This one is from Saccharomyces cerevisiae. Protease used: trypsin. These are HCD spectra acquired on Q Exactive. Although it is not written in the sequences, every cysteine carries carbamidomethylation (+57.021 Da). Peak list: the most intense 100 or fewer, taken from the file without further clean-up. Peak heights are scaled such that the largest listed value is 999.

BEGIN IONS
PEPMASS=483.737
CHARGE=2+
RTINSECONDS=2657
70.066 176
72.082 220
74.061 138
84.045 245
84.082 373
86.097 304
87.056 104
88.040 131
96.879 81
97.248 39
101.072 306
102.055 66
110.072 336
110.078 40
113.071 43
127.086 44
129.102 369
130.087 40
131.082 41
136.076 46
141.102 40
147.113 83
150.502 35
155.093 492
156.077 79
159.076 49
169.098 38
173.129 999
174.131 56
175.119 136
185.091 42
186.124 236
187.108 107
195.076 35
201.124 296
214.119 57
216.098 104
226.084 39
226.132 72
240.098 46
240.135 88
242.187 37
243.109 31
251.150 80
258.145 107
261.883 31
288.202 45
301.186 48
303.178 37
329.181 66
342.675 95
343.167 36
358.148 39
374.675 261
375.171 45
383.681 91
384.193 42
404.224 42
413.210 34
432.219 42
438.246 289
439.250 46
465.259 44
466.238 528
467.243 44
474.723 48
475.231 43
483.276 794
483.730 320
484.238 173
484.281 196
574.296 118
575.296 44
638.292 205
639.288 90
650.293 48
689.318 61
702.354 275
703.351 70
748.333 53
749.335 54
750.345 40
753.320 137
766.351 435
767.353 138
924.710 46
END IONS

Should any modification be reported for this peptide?
Yes, it is modified: oxidation on M5.

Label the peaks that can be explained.
175.119 y1+, 303.178 y2+, 404.224 y3+, 638.292 y5+, 766.351 y6+, 383.681 y6++, 201.124 b2+, 329.181 b3+, 574.296 y5-CH4SO+, 702.354 y6-CH4SO+, 748.333 y6-H2O+, 374.675 y6-H2O++, 375.171 y6-NH3++, 74.061 a1+, 173.129 a2+, 301.186 a3+, 72.082 immonium V, 84.045 immonium Q-NH3, 101.072 immonium Q, 174.131 a2+ isotope, 575.296 y5-CH4SO+ isotope, 703.351 y6-CH4SO+ isotope, 767.353 y6+ isotope

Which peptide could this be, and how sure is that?
TVQSM[+15.9949]TQR (confidence 98%)